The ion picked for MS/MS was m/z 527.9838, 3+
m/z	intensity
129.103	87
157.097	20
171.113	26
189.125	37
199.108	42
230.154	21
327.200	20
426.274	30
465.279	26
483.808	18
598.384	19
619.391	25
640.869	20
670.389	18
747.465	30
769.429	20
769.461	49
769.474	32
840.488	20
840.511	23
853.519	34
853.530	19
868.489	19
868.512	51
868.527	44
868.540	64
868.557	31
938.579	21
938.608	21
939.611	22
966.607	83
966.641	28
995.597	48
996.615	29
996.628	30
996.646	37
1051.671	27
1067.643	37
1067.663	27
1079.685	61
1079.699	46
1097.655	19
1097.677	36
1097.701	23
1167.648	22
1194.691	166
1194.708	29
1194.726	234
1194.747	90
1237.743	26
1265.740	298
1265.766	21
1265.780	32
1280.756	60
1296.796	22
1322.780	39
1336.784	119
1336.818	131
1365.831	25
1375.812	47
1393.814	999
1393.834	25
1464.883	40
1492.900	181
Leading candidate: PTKVVRTALLDAAGVA (99%)
Modifications: none
Chemical formula: C70H124N20O21
Calculated mass: 1580.9250 Da
Precursor error: +2.9 ppm
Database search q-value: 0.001
Source protein: 60 kDa heat shock protein, mitochondrial (HSPD1, P10809)
Taxon: Homo sapiens
Measured neutral mass: 1580.930 Da
Residues the ladder does not order: P1-T2, V5-A8
Annotation: 129.103: int GV-CO | 157.097: int GV | 171.113: a2 | 189.125: y2 | 199.108: b2 | 230.154: int TK | 327.200: b3 | 426.274: b4 | 483.808: b9²⁺ | 853.530: b8 | 938.608: a9 | 939.611: a9 iso1 | 966.607: b9 | 1079.699: b10 | 1194.726: b11 | 1237.743: y13-H2O | 1265.766: b12 | 1336.784: b13 | 1365.831: y14-H2O | 1375.812: b14-H2O | 1393.814: b14 | 1464.883: a15 | 1492.900: b15

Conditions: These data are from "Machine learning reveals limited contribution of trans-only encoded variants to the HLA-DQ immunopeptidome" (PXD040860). The material is from Homo sapiens. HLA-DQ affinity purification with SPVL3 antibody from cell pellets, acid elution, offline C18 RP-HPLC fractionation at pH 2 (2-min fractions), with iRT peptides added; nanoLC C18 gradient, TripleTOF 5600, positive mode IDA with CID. Recorded for this sample: run type: fraction series; strain: IHW09100; material: HLA-homozygous B lymphoblastoid cells; medium: RPMI with 15% fetal bovine serum and sodium pyruvate; extract: HLA-DQ-bound peptides (SPVL3 antibody affinity eluate); fraction: RP-HPLC fraction 22. These peptides were analyzed without prior protease digestion. MS/MS acquired on TripleTOF 5600.